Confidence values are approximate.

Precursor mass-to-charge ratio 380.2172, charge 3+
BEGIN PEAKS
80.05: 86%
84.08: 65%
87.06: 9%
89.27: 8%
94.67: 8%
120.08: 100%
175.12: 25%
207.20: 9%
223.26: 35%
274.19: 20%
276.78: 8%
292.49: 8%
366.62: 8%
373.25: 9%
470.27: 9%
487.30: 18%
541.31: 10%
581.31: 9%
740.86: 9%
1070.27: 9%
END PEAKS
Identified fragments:
* 175.12 = y1
* 274.19 = y2
* 373.25 = y3
* 487.30 = y4
* 581.31 = b5
* 470.27 = y4-NH3
* 541.31 = y5-NH3
* 84.08 = immonium K-NH3
* 87.06 = immonium N
* 120.08 = immonium F
Best candidate: KFTGFANVVR
Match confidence: high
PTMs: none
Elemental formula: C53H83N15O13
Calculated mass: 1137.6295 Da
Matched intensity: 59%
Bonds covered: 5 of 9
Species: Nitrososphaera viennensis
Neutral mass: 1137.630 Da

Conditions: Sample species: Nitrososphaera viennensis EN76. Sample details: strain: EN76; material: cells; treatment: copper limitation (TETA chelator); time: 13 days; extract: TRIzol protein extract. The peptides come from proteins digested with trypsin. Spectrometer: Q Exactive Plus. Where isotope peaks gave a fragment's charge, it was converted to its singly charged m/z.